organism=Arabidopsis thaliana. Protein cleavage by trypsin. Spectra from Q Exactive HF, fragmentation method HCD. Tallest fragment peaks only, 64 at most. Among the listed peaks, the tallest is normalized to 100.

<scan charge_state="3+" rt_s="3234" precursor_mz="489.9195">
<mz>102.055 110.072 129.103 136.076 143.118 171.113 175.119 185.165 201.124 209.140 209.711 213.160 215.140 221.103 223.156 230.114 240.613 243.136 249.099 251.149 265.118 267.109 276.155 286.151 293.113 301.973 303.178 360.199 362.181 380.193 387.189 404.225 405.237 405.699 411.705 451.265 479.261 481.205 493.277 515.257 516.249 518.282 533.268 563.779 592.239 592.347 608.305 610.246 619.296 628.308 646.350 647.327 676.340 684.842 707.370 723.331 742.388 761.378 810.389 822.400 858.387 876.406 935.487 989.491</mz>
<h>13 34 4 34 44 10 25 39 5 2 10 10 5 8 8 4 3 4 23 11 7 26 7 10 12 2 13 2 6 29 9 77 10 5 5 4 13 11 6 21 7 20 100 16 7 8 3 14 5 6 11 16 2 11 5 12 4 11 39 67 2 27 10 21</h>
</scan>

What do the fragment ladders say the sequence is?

The neutral mass is 1466.737 Da for the 3+ precursor at m/z 489.9195.

y series read C-terminus first; origin at water plus a proton (19.018):
y1 175.119: +156.101 = R
y2 303.178: +128.059 = Q
y3 404.225: +101.047 = T
y4 533.268: +129.043 = E
y5 646.350: +113.082 = L/I
y6 761.378: +115.028 = D
y7 876.406: +115.028 = D
y8 989.491: +113.085 = L/I
From the final y ion to the whole peptide (MH+): 478.25 = an open gap

With a proton (1.007) as the starting point, the b ladder from the N-terminus reads:
b2 213.160: +212.153 = a gap, perhaps L/I + V
b4 479.261: +266.101 = a gap, perhaps E + H
b5 592.347: +113.086 = L/I
b6 707.370: +115.023 = D
b7 822.400: +115.030 = D
b8 935.487: +113.087 = L/I

Putting the steps together: {212.153}{266.101}LDDLETQR. This is not a full sequence. Each L may be isoleucine.

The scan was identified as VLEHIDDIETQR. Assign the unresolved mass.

- VL: calculated 212.152, observed 212.153
- EH: calculated 266.102, observed 266.101
Total: 1466.737 Da calculated, 1466.737 Da from the precursor.

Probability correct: 0.99
Annotated peaks:
| m/z | ion |
|---|---|
| 175.119 | y1 |
| 303.178 | y2 |
| 404.225 | y3 |
| 533.268 | y4 |
| 646.350 | y5 |
| 761.378 | y6 |
| 876.406 | y7 |
| 989.491 | y8 |
| 563.779 | y9^2 |
| 684.842 | y11^2 |
| 213.160 | b2 |
| 479.261 | b4 |
| 592.347 | b5 |
| 707.370 | b6 |
| 822.400 | b7 |
| 411.705 | b7^2 |
| 935.487 | b8 |
| 647.327 | b11^2 |
| 286.151 | y2-17 |
| 515.257 | y4-18 |
| 619.296 | y10-18^2 |
| 185.165 | a2 |
| 451.265 | a4 |
| 215.140 | internal-LE-28 |
| 223.156 | internal-HI-28 |
| 230.114 | internal-TQ |
| 243.136 | internal-LE |
| 249.099 | internal-EH-18 |
| 251.149 | internal-HI |
| 267.109 | internal-EH |
| 362.181 | internal-LEH-18 |
| 380.193 | internal-LEH |
| 481.205 | internal-HIDD |
| 493.277 | internal-LEHI |
| 102.055 | Imm-E |
| 110.072 | Imm-H |